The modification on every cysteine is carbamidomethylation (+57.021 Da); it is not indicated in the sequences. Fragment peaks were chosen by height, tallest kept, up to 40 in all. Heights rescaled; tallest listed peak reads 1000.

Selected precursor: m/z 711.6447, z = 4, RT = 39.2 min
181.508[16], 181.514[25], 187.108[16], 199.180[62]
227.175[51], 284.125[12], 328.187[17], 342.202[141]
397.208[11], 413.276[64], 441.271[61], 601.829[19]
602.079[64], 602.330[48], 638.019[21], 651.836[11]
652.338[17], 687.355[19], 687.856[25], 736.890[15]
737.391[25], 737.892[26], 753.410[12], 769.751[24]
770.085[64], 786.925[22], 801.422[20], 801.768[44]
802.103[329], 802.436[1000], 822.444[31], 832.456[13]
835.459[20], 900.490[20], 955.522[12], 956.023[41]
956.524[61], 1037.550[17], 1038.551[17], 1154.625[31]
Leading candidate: LLDVPPGELPAVAVVAGAHHVAALNEAGR
Reliability: 0.90
Calculated monoisotopic mass: 2842.5454 Da
Precursor mass error: +1.5 ppm
Explained intensity: 25%
Backbone bonds with an ion: 10 of 28
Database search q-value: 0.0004
From protein: Regulator of chromosome condensation (CHLRE_06g298000v5, A0A2K3DQU9)
Residues: 131-159
Neutral mass: 2842.550 Da
Matched peaks:
199.180	a2
227.175	b2
342.202	b3
413.276	a4
441.271	b4
651.836	y13++
652.338	y13++ iso1
687.355	y14++
687.856	y14++ iso1
736.890	y15++
737.391	y15++ iso1
737.892	y15++ iso2
801.422	y8
801.768	y25+++
900.490	y9
955.522	y20++
1037.550	y10
1038.551	y10 iso1

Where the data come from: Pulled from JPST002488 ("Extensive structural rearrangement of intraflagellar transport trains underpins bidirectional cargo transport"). The sample material stems from Chlamydomonas reinhardtii. Sample conditions: strain: CC-4422 (dhc1b-3, mt+); genotype: dhc1b-3 temperature-sensitive dynein-2 heavy chain mutant; material: cilia; treatment: 34 °C for 10 hours, in situ DSSO cross-linking; medium: Tris-acetate-phosphate (TAP); extract: DSSO cross-linked peptides, size exclusion chromatography fraction; fraction: SEC A4. Peptides were produced with trypsin as the protease. Analysis was carried out on Orbitrap Eclipse.